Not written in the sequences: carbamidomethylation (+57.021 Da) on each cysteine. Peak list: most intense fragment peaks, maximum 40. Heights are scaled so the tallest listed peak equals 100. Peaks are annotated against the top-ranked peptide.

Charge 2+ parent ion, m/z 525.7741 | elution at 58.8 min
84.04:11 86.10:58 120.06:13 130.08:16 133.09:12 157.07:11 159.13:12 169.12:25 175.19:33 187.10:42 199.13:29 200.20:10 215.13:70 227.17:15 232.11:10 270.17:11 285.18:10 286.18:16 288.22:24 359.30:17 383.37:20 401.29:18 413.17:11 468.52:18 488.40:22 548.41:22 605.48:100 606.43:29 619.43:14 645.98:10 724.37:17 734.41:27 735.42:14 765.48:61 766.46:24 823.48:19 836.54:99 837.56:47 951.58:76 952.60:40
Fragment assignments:
m/z 86.10: imm. L/I
m/z 120.06: imm. F
m/z 157.07: y1-H2O
m/z 175.19: y1
m/z 187.10: a2
m/z 215.13: b2
m/z 270.17: y2-H2O
m/z 286.18: b3
m/z 288.22: y2
m/z 383.37: y3-H2O or y6(2+)
m/z 401.29: y3
m/z 548.41: y4
m/z 605.48: y5
m/z 606.43: y5 13C
m/z 765.48: y6
m/z 766.46: y6 13C
m/z 836.54: y7
m/z 837.56: y7 13C
m/z 951.58: y8
m/z 952.60: y8 13C
Best match: VDACGFLIR (prob. 99%)
Molecular formula: C46H75N13O13S; Calculated monoisotopic mass: 1049.5328 Da; Bond coverage: 8 of 8; Order not fixed by the main ion series: none

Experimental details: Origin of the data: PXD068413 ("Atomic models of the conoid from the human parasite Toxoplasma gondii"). organism=Toxoplasma gondii. Digested with trypsin. MS instrument: Orbitrap Eclipse. Fragment m/z values are accurate only to about 0.5.